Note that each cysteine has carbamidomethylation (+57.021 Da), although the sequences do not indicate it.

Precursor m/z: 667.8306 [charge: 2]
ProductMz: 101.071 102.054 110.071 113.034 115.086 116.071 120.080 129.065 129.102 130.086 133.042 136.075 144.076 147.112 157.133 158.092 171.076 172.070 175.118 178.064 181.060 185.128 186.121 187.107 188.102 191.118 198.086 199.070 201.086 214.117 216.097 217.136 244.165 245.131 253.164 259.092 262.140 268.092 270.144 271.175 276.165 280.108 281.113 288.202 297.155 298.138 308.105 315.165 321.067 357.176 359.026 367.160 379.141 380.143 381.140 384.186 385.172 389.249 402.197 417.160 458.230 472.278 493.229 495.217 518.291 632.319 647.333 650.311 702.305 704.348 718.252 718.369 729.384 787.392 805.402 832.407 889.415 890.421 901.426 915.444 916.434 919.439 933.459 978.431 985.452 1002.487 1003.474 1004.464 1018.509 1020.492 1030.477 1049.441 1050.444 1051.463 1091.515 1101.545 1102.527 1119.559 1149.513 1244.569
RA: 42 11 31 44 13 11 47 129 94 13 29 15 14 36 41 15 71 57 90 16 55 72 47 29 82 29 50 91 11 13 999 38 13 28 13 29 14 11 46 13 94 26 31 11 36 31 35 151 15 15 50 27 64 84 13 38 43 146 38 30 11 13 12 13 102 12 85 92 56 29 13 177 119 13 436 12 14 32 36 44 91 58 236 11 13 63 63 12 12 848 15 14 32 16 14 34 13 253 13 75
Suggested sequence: TNVSQSAEEIRT, probability 99%
Theoretical neutral mass: 1333.6474 Da
Error: -0.5 ppm
Explained intensity: 67%
Bonds covered: 9 of 11
From protein: Uncharacterized protein (MEDL_67602, A0A8S3VHP3)
Location: 214-225
Taxon: Mytilus edulis
Order not fixed by the main ion series: T1-N2, R11-T12
Peaks accounted for:
101.071	imm(Q)
102.054	y1-H2O+
186.121	int NV-CO
187.107	int VS
188.102	a2+
198.086	b2-H2O+
199.070	b2-NH3+
201.086	int AE
214.117	int NV
216.097	b2+
259.092	int EE
276.165	y2+
297.155	b3-H2O+
298.138	b3-NH3+
315.165	b3+
384.186	b4-H2O+
385.172	b4-NH3+
389.249	y3+
402.197	b4+
417.160	int SAEE
458.230	y8-H2O++
518.291	y4+
647.333	y5+
718.369	y6+
787.392	y7-H2O+
805.402	y7+
915.444	y8-H2O+
916.434	y8-NH3+
933.459	y8+
1002.487	y9-H2O+
1003.474	y9-NH3+
1020.492	y9+
1101.545	y10-H2O+
1102.527	y10-NH3+
1119.559	y10+

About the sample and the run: The sample comes from Mytilus edulis. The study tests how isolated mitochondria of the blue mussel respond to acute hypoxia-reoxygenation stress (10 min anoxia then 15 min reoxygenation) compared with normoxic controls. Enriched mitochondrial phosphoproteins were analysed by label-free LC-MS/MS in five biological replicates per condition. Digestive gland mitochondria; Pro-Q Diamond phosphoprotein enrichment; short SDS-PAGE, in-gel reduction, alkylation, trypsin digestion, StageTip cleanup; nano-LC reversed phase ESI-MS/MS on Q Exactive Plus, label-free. Recorded for this sample: material: digestive gland mitochondria; extract: phosphoprotein enrichment; treatment: normoxic control. The sample was digested using trypsin.